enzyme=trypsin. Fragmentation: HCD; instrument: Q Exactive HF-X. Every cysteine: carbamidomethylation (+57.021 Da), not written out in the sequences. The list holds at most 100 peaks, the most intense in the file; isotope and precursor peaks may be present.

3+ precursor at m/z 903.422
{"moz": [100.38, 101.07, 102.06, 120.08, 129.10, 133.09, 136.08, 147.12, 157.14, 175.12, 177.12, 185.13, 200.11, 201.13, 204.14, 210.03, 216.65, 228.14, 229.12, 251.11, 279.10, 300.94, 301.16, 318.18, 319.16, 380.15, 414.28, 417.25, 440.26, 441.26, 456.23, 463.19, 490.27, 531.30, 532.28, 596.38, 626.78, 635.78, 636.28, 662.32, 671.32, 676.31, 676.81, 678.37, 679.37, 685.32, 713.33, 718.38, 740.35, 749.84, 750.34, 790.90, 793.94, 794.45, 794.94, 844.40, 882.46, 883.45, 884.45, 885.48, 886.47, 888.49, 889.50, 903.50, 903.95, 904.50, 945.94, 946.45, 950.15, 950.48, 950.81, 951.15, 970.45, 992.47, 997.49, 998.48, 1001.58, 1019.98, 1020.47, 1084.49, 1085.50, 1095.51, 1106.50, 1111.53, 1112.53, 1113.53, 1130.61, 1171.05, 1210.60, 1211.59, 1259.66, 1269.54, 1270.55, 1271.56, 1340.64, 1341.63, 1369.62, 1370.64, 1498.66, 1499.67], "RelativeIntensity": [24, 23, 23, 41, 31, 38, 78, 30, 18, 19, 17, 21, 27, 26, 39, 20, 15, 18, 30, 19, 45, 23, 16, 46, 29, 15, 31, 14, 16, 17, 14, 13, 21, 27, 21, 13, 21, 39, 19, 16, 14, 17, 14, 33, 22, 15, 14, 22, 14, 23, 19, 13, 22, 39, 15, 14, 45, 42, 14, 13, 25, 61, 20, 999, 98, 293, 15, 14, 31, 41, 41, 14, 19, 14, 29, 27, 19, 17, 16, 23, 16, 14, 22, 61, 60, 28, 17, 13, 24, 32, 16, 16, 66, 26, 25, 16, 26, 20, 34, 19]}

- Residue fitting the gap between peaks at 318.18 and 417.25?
  They sit 99.07 apart, and that matches valine (V) (residue mass 99.07).

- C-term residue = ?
  Lysine, i.e. K.

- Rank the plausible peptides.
  * YDTTQGRFDGEVEVNDGFFNVNGK 99%

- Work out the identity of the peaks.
  147.12 y1 +K, 204.14 y2 +G, 318.18 y3 +N, 417.25 y4 +V, 678.37 y6 +FN, 882.46 y8 +GF, 997.49 y9 +D, 1111.53 y10 +N, 1210.60 y11 +V, 279.10 b2 +YD, 380.15 b3 +T, 1084.49 b9, 1270.55 b11 +GE, 635.78 b11^2+, 1369.62 b12 +V, 685.32 b12^2+, 1498.66 b13 +E, 749.84 b13^2+, 129.10 y1-H2O, 301.16 y3-NH3, 463.19 b4-H2O, 626.78 b11-H2O^2+, 676.31 b12-H2O^2+, 251.11 a2, 1341.63 a12, 101.07 immonium Q, 102.06 immonium E, 120.08 immonium F, 136.08 immonium Y, 636.28 b11^2+ 13C, 676.81 b12-H2O^2+ 13C, 750.34 b13^2+ 13C, 1085.50 b9 13C, 1112.53 y10 13C, 1113.53 y10 13C2, 1271.56 b11 13C, 1370.64 b12 13C, 1499.67 b13 13C

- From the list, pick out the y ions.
  y1, y2, y3, y4, y6, y8, y9, y10 and y11.

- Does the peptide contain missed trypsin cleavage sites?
  1 left uncut: after R7.

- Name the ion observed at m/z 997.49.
  m/z 997.49 is due to y9, that is, the last 9 residues (DGFFNVNGK), charge 1+.